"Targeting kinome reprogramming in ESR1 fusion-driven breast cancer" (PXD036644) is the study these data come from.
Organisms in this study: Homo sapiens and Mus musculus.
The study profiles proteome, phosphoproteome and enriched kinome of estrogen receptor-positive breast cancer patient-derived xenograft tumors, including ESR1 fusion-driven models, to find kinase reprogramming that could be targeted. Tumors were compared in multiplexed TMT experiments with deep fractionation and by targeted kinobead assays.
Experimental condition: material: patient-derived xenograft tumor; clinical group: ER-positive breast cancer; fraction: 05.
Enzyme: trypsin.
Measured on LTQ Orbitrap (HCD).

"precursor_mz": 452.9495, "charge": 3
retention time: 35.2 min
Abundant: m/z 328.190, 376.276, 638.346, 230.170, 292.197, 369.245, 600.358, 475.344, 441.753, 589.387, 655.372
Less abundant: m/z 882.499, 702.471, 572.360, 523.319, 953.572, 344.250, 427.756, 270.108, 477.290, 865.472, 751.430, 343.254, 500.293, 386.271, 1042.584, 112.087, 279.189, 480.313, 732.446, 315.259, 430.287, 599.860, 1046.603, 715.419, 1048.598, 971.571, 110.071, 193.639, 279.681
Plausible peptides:
- (+229.16)-RPGDLNVK(+229.16)	99%
PTMs: a TMT 6/10/11-plex tag on the N-terminus and a TMT 6/10/11-plex tag on K8; Elemental formula: C54[13C]8H107N15[15N]2O16; Error: -1.8 ppm; Matched intensity: 67%; Bonds covered: 5 of 7; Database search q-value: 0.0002; Precursor neutral mass: 1355.827 Da; Residues whose order the peaks leave open: P2-D4
Labelled peaks: y1 (376.276), y2 (475.344), y3 (589.387), y4 (702.471), y7 (971.571), b1 (386.271), b1(2+) (193.639), b4 (655.372), b4(2+) (328.190), b6 (882.499), b6(2+) (441.753), y3-NH3 (572.360), b3-NH3 (523.319), b4-NH3 (638.346), b5-NH3 (751.430), b6-NH3 (865.472), int(PGD) (270.108), imm R-NH3 (112.087), whole tag (230.170)